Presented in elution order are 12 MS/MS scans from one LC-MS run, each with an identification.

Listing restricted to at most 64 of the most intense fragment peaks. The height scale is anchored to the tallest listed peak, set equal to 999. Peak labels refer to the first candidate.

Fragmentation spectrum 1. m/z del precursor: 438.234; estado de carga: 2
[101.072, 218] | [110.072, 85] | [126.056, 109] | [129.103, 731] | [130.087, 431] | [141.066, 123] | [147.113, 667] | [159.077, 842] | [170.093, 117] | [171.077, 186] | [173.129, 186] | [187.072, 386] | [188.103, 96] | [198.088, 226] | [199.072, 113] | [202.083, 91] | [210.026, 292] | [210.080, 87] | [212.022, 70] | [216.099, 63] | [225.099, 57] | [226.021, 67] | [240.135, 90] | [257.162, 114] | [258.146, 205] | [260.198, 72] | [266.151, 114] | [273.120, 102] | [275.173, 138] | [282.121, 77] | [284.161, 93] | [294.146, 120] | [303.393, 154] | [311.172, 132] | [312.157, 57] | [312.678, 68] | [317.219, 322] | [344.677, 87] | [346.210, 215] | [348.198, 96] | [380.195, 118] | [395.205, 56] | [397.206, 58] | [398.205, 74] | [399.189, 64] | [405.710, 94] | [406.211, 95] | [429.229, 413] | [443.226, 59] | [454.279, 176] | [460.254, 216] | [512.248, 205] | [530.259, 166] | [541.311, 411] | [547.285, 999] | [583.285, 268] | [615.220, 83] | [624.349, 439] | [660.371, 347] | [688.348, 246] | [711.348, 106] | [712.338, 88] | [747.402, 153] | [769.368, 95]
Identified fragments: 101.072 = a1; 129.103 = y1-H2O; 130.087 = y1-NH3; 147.113 = y1; 188.103 = a2; 198.088 = b2-H2O; 199.072 = b2-NH3; 202.083 = internal SN; 216.099 = b2; 257.162 = y2-H2O; 258.146 = y2-NH3; 273.120 = internal SNA; 275.173 = y2; 311.172 = b3-H2O; 312.157 = b3-NH3; 346.210 = y3; 398.205 = b4-H2O; 399.189 = b4-NH3; 429.229 = precursor-H2O²⁺; 443.226 = y4-NH3; 460.254 = y4; 512.248 = b5-H2O; 530.259 = b5; 547.285 = y5; 583.285 = b6-H2O; 660.371 = y6; 711.348 = b7-H2O; 747.402 = y7
Proposed peptide: QSISNAQK (confident, 99%)
Apparently also in the isolation window: DAM[Oxidation]SHGLK (2+), giving 187.072 = b2; 260.198 = y2; 317.219 = y3; 454.279 = y4; 541.311 = y5; 615.220 = b6; 688.348 = y6

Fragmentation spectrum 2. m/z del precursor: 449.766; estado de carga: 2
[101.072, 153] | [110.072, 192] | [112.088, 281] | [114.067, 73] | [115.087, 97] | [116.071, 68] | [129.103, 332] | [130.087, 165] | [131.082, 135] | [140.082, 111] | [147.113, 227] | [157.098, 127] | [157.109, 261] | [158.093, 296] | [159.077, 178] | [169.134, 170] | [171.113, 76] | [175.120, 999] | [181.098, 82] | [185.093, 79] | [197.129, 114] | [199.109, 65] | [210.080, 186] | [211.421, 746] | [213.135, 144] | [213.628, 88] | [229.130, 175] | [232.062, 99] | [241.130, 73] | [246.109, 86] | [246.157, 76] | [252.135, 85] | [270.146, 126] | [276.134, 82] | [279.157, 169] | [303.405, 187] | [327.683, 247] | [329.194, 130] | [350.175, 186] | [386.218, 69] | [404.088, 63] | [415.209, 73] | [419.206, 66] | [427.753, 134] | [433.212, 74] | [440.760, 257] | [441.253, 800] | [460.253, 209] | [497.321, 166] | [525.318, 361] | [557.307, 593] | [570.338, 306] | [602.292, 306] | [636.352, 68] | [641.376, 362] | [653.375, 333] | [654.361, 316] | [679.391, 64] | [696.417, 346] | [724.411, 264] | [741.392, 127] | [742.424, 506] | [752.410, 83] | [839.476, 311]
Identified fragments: 101.072 = imm. Q; 112.088 = imm. R-NH3; 157.109 = y1-H2O; 158.093 = y1-NH3; 175.120 = y1; 213.628 = b4²⁺; 229.130 = y2-NH3; 241.130 = b2-NH3; 246.157 = y2; 252.135 = internal TAP-H2O; 270.146 = internal TAP; 329.194 = b3; 440.760 = precursor-H2O²⁺; 441.253 = precursor-NH3²⁺; 497.321 = a5; 525.318 = b5; 570.338 = y5; 636.352 = b6-NH3; 641.376 = y6; 653.375 = b6; 696.417 = a7; 724.411 = b7; 742.424 = y7
Proposed peptide: RTAPVQAR (confident, 99%)

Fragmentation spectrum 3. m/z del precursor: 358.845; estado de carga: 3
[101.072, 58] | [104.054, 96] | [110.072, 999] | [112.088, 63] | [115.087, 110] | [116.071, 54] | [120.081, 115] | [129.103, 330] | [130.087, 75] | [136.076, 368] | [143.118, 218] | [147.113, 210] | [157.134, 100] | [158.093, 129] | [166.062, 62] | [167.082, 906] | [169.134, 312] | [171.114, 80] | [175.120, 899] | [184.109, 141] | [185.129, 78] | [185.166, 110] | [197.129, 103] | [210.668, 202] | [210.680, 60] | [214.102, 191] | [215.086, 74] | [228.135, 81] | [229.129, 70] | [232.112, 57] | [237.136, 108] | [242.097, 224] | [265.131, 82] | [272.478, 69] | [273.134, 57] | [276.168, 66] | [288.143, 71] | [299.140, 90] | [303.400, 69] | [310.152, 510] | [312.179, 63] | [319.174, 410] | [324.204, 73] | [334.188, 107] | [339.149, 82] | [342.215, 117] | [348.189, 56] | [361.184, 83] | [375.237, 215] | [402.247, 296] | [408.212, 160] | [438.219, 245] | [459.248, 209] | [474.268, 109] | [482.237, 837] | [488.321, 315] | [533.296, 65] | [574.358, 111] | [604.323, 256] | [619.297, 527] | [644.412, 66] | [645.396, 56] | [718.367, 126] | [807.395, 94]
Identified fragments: 101.072 = a1; 104.054 = imm. M; 110.072 = imm. H; 112.088 = imm. R-NH3; 136.076 = imm. Y; 158.093 = y1-NH3; 169.134 = internal PV-CO; 175.120 = y1; 197.129 = internal PV; 232.112 = a2; 237.136 = internal VH; 242.097 = b2-H2O; 272.478 = y7³⁺; 288.143 = b5-H2O²⁺; 310.152 = y5²⁺; 319.174 = y3; 334.188 = internal PVH; 339.149 = b3-H2O; 408.212 = y7²⁺; 438.219 = b4-H2O; 482.237 = y4; 619.297 = y5; 718.367 = y6
Proposed peptide: QMPVHYGSR (confident, 99%)

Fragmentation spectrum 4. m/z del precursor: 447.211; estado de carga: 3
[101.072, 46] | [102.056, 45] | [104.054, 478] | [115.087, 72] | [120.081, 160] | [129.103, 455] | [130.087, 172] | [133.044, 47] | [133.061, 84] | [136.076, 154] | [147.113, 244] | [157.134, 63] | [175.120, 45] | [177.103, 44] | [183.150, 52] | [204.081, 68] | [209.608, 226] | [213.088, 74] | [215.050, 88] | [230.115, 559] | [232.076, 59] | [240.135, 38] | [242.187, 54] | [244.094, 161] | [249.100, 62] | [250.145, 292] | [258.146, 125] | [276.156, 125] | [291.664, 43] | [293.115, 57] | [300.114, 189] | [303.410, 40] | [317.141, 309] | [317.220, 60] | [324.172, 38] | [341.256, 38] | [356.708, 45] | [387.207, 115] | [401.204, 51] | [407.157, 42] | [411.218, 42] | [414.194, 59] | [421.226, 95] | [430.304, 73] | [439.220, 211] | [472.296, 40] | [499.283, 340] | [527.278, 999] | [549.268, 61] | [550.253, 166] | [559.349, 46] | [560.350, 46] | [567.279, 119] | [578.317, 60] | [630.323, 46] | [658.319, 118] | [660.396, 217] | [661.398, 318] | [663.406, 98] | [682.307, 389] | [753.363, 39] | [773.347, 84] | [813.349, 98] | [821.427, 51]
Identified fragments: 101.072 = imm. Q; 102.056 = imm. E; 104.054 = imm. M; 129.103 = y1-H2O; 130.087 = y1-NH3; 133.044 = a1; 136.076 = imm. Y; 147.113 = y1; 244.094 = internal DQ; 258.146 = y2-H2O; 276.156 = y2; 293.115 = internal YE; 300.114 = b2-NH3; 317.141 = b2; 407.157 = internal DQY; 414.194 = b3; 439.220 = y3; 499.283 = a4; 527.278 = b4; 549.268 = y4-H2O; 550.253 = y4-NH3; 567.279 = y4; 630.323 = a5; 658.319 = b5; 682.307 = y5; 773.347 = b6; 813.349 = y6
Proposed peptide: C[Carbamidomethyl]RPLMDQYEK (confident, 99%)
Apparently also in the isolation window: AC[Carbamidomethyl]TELGIK (2+), giving 232.076 = b2; 317.220 = y3; 430.304 = y4; 559.349 = y5; 660.396 = y6

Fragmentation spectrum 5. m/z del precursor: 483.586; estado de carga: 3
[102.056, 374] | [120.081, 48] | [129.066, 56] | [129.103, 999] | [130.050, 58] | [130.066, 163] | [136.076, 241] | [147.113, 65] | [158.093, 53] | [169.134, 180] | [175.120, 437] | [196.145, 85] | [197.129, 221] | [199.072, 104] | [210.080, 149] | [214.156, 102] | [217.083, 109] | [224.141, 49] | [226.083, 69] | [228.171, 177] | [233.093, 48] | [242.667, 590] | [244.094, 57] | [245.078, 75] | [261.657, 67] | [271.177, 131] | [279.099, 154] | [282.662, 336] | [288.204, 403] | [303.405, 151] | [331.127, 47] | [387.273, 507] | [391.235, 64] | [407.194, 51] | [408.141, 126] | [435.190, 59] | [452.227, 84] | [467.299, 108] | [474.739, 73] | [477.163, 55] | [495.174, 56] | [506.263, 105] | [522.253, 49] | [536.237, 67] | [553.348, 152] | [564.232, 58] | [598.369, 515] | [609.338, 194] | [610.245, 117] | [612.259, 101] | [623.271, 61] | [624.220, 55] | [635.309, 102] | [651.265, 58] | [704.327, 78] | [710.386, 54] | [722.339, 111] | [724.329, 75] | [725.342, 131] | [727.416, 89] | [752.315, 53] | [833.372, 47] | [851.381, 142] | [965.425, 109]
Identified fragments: 102.056 = imm. E; 136.076 = imm. Y; 158.093 = y1-NH3; 169.134 = internal PV-CO; 175.120 = y1; 197.129 = internal PV; 199.072 = internal ES-H2O; 217.083 = internal ES; 226.083 = internal EN-H2O; 228.171 = b2; 242.667 = y4²⁺; 244.094 = internal EN; 245.078 = internal DE; 271.177 = y2-NH3; 279.099 = internal YD; 288.204 = y2; 331.127 = internal SEN; 387.273 = y3; 391.235 = b3; 407.194 = internal KYD; 408.141 = internal YDE; 467.299 = y4-NH3; 495.174 = internal YDES; 506.263 = b4; 536.237 = internal KYDE; 598.369 = y5; 635.309 = b5; 704.327 = b6-H2O; 710.386 = y6-NH3; 722.339 = b6; 727.416 = y6; 833.372 = b7-H2O; 851.381 = b7; 965.425 = b8
Proposed peptide: VKYDESENPVIR (confident, 98%)

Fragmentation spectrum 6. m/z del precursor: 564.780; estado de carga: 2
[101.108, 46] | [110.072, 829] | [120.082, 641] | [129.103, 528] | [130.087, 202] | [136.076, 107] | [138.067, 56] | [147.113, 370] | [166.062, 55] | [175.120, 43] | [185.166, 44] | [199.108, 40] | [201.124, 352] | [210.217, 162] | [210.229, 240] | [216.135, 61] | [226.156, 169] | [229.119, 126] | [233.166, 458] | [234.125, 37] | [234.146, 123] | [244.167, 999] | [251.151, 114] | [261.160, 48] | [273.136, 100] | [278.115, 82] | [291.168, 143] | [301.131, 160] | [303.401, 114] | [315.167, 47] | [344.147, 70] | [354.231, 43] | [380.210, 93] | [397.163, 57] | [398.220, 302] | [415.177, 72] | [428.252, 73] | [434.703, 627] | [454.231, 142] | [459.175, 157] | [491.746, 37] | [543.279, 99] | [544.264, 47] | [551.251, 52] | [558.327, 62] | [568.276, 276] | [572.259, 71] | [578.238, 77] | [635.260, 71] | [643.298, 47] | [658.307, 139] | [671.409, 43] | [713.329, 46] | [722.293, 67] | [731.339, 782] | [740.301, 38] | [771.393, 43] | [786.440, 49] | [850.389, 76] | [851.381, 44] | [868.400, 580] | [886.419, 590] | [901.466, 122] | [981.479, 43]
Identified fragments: 101.108 = imm. K; 110.072 = imm. H; 120.082 = imm. F; 129.103 = y1-H2O; 130.087 = y1-NH3; 136.076 = imm. Y; 147.113 = y1; 216.135 = y2-H2O; 233.166 = a2; 234.146 = y2; 251.151 = internal LH; 261.160 = b2; 273.136 = internal HY-CO; 278.115 = internal YN; 291.168 = y3; 301.131 = internal HY; 380.210 = b3-H2O; 398.220 = b3; 415.177 = internal HYN; 434.703 = y7²⁺; 454.231 = y4; 543.279 = b4-H2O; 551.251 = y5-NH3; 568.276 = y5; 578.238 = internal HYNY; 658.307 = b5-NH3; 713.329 = y6-H2O; 731.339 = y6; 850.389 = y7-H2O; 868.400 = y7; 981.479 = y8
Proposed peptide: FLHYNYGSK (confident, 99%)

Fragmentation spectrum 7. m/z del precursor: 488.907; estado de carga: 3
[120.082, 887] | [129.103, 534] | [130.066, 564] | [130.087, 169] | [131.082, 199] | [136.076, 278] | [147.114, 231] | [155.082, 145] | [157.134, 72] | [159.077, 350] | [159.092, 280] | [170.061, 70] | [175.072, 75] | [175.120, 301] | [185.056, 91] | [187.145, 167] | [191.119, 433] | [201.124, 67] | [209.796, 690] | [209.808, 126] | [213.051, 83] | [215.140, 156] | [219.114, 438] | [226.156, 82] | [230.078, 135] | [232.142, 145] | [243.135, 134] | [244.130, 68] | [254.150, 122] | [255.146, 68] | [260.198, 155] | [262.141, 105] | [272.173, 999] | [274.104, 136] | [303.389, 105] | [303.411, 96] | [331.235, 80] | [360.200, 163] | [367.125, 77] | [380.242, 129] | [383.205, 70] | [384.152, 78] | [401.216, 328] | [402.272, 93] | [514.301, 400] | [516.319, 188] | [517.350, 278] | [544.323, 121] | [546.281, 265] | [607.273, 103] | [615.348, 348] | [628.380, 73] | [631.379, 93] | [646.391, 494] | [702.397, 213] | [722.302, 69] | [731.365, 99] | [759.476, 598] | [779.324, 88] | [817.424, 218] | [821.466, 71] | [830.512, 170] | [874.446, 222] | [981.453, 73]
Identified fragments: 120.082 = imm. F; 175.072 = a2; 175.120 = y1; 185.056 = b2-H2O; 255.146 = y2-NH3; 272.173 = y2; 383.205 = y3-H2O; 401.216 = y3; 514.301 = y4; 607.273 = b5; 615.348 = y5; 722.302 = b6; 779.324 = b7
Proposed peptide: DSKEFDGATLEPR (confident, 99%)
Apparently also in the isolation window: FALETIRK (2+), giving 147.114 = y1; 219.114 = b2; 517.350 = y4; 646.391 = y5; 759.476 = y6; 830.512 = y7

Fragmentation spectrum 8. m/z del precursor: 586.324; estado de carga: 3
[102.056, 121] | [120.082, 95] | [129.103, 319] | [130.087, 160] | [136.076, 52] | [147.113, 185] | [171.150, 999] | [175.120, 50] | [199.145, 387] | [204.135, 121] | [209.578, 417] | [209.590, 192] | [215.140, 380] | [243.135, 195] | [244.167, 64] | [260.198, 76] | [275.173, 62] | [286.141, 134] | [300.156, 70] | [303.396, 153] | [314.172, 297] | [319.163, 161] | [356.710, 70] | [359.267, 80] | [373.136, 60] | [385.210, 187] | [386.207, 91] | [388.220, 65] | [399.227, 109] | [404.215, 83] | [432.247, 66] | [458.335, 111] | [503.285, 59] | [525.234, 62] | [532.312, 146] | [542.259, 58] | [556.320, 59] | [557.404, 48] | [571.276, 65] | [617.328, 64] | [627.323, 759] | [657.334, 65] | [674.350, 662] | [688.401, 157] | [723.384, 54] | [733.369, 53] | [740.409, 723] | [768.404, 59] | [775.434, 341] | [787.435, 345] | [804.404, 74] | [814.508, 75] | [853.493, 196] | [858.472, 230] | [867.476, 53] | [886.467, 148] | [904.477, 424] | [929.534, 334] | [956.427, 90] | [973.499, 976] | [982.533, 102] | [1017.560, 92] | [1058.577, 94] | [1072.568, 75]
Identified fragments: 102.056 = imm. E; 129.103 = y1-H2O; 130.087 = y1-NH3; 147.113 = y1; 275.173 = y3; 386.207 = y4-H2O; 388.220 = y8²⁺; 404.215 = y4; 532.312 = y5; 627.323 = b5; 688.401 = y7; 723.384 = b6-NH3; 740.409 = b6; 775.434 = y8; 853.493 = b7; 886.467 = y9-H2O; 904.477 = y9; 982.533 = b8; 1017.560 = y10
Proposed peptide: QRINDLIESGVKEGAK (confident, 99%)

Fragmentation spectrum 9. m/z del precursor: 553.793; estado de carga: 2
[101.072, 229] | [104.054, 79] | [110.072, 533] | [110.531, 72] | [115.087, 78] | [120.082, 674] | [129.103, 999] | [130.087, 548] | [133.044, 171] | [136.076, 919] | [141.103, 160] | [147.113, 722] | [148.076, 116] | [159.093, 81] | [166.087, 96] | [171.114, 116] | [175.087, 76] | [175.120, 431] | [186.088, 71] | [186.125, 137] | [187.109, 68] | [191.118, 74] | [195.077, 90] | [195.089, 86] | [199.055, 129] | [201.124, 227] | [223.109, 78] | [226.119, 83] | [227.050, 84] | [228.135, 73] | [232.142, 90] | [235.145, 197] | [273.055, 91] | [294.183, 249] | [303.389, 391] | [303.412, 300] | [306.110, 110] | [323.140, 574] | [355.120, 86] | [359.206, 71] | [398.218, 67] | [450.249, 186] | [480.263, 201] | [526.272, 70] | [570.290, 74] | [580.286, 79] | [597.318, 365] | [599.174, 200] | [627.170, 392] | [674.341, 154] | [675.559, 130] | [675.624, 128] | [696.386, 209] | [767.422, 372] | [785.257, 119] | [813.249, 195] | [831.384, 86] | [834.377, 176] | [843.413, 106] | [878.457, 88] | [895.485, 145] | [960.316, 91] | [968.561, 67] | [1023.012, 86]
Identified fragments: 101.072 = imm. Q; 120.082 = imm. F; 175.120 = y1; 195.077 = b2-NH3; 232.142 = y2; 323.140 = b3-NH3; 450.249 = y4; 580.286 = y5-NH3; 597.318 = y5; 696.386 = y6; 767.422 = y7; 878.457 = y8-NH3; 895.485 = y8
Proposed peptide: NPQAVFFAGR (confident, 99%)

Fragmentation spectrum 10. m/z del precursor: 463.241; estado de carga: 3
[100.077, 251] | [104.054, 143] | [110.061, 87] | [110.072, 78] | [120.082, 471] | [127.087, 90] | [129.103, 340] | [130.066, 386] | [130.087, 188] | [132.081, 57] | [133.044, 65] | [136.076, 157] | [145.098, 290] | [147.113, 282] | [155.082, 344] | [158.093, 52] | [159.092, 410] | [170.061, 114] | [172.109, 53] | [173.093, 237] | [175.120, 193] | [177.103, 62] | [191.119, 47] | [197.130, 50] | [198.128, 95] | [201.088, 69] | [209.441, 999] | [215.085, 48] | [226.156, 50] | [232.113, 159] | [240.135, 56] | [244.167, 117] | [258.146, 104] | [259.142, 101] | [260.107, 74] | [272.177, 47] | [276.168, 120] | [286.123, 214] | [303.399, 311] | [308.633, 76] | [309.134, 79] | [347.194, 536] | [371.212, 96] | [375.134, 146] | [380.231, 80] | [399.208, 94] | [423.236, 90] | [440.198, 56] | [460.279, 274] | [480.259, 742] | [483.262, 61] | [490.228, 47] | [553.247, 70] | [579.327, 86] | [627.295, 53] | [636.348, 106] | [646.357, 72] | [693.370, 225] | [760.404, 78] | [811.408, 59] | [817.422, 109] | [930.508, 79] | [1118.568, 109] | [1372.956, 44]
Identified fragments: 104.054 = imm. M; 129.103 = y1-H2O; 130.087 = y1-NH3; 145.098 = a2; 147.113 = y1; 155.082 = b2-H2O; 159.092 = imm. W; 173.093 = b2; 258.146 = y2-H2O; 286.123 = internal PGM; 347.194 = y3; 371.212 = internal WIA; 399.208 = internal PGML; 440.198 = b5-H2O; 460.279 = y4; 646.357 = y5; 760.404 = y6; 817.422 = y7; 930.508 = y8; 1118.568 = y10
Proposed peptide: ATPGMLGNWIAEK (confident, 99%)

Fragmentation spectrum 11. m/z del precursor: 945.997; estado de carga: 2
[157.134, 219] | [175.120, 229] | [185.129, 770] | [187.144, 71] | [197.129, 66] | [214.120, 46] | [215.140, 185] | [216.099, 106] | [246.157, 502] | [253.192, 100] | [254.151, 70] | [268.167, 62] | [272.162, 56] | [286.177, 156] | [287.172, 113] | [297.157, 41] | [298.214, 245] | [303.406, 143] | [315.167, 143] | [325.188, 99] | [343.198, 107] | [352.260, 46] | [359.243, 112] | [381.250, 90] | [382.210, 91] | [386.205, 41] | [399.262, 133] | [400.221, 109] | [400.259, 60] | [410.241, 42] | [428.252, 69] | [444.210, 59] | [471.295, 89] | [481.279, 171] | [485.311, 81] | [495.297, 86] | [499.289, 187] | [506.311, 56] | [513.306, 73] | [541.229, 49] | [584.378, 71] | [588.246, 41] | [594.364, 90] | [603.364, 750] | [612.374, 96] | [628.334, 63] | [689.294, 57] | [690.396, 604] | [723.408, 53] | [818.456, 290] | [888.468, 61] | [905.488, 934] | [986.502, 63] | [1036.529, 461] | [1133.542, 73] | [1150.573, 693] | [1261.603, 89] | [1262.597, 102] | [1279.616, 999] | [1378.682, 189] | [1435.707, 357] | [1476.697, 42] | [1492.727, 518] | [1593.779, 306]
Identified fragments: 157.134 = a2; 175.120 = y1; 185.129 = b2; 187.144 = internal LT-CO; 197.129 = internal LT-H2O; 214.120 = internal GGV; 215.140 = internal LT; 216.099 = internal SQ; 246.157 = y2; 254.151 = internal LTG-H2O; 268.167 = internal ALT-H2O; 272.162 = internal LTG; 286.177 = internal ALT; 298.214 = b3; 315.167 = internal TGGV; 343.198 = internal ALTG; 359.243 = y3; 381.250 = b4-H2O; 399.262 = b4; 485.311 = a6; 495.297 = b6-H2O; 506.311 = y4; 513.306 = b6; 584.378 = a7; 594.364 = b7-H2O; 603.364 = y5; 612.374 = b7; 690.396 = y6; 723.408 = b8-H2O; 818.456 = y7; 888.468 = y8-NH3; 905.488 = y8; 986.502 = b10; 1036.529 = y9; 1133.542 = y10-NH3; 1150.573 = y10; 1261.603 = y11-H2O; 1262.597 = y11-NH3; 1279.616 = y11; 1378.682 = y12; 1435.707 = y13; 1492.727 = y14; 1593.779 = y15
Proposed peptide: IALTGGVENMSQSPFIAR (confident, 99%)

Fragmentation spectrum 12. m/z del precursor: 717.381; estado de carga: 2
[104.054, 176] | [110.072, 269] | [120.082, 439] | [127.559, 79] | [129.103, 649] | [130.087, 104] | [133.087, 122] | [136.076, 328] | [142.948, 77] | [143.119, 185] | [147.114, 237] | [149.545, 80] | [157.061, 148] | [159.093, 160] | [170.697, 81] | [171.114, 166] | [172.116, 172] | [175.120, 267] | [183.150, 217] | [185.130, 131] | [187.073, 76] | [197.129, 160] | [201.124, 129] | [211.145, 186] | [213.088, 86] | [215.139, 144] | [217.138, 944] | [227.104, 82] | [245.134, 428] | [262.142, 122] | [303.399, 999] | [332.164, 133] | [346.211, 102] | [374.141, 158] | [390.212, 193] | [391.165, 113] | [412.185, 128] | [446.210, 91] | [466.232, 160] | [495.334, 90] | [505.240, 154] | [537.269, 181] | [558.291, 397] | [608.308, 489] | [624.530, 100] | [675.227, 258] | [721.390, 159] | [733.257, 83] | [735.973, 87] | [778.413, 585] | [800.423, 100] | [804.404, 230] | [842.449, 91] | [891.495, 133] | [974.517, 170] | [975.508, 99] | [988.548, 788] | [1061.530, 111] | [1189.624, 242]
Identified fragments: 104.054 = imm. M; 120.082 = imm. F; 129.103 = y1-H2O; 130.087 = y1-NH3; 143.119 = internal IG-CO; 147.114 = y1; 171.114 = internal IG; 183.150 = internal PI-CO; 185.130 = internal IA; 201.124 = internal LS; 211.145 = internal PI; 217.138 = a2; 245.134 = b2; 262.142 = y2; 332.164 = b3; 391.165 = internal AGFD; 446.210 = b4; 466.232 = y4; 537.269 = y5; 608.308 = y6; 721.390 = y7; 778.413 = y8; 891.495 = y9; 988.548 = y10; 1189.624 = y12
Proposed peptide: MLSNPIGIAAGFDK (confident, 99%)

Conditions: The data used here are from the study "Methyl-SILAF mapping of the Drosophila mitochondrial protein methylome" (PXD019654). Sample species: Drosophila melanogaster. The peptides result from digestion with trypsin. Precursor fragmentation: HCD.